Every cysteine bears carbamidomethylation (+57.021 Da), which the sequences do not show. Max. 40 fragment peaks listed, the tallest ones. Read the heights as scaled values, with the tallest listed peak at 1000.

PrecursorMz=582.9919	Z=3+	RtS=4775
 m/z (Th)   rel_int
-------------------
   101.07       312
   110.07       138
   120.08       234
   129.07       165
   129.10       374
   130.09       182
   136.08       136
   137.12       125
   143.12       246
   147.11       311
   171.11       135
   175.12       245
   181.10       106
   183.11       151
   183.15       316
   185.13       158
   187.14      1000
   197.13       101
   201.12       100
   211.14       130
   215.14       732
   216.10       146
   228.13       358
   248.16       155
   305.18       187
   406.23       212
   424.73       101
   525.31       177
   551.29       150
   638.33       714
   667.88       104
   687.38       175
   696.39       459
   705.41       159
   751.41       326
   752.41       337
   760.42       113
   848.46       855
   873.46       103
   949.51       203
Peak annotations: 147.11 is y1+, 248.16 is y2+, 305.18 is y3+, 406.23 is y4+, 525.31 is y10++, 667.88 is y13++, 696.39 is y14++, 760.42 is y15++, 129.07 is b2+, 228.13 is b3+, 129.10 is y1-H2O+, 130.09 is y1-NH3+, 687.38 is y14-H2O++, 751.41 is y15-H2O++, 101.07 is a2+
Candidates:
- GAVQGGLDTTKTVLTGTK 0.98
Modifications: none
Molecular formula: C74H131N21O27
Theoretical neutral mass: 1745.9523 Da
Precursor error: +0.9 ppm
Intensity explained: 35%
Bonds covered: 9 of 17
Protein match: Perilipin-4 (PLIN4, Q96Q06)
Location: 1010-1027
Residues the ladder does not order: G1-A2, G6-D8, T9-L14

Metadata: Species: Homo sapiens. The sample: material: breast tumour tissue (FFPE) spiked with super-SILAC mix. Enzymatic digestion was performed using trypsin. Fragmentation technique: HCD.